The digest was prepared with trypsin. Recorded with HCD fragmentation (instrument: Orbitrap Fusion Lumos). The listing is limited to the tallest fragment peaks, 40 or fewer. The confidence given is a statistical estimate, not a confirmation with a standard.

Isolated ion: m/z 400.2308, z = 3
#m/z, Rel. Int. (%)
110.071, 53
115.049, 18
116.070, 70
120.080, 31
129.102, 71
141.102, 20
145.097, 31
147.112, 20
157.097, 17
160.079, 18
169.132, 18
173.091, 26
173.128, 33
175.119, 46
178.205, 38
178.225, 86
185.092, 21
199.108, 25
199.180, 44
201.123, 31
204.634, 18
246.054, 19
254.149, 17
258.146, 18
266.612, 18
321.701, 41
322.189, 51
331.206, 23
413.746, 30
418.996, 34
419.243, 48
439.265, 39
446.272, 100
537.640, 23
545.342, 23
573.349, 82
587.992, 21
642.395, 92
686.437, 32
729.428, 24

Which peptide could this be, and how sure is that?
ATVTPSPVK[GG]GK (95%)

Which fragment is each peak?
y1-H2O	129.102
a2	145.097
y1	147.112
b2	173.091
b3-H2O	254.149
y5++	321.701
y7++	413.746
int(PVK[GG])	439.265
y3	446.272
y4	545.342
y5	642.395
y6	729.428

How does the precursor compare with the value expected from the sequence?
Error -1.0 ppm vs. calculated m/z 400.2312.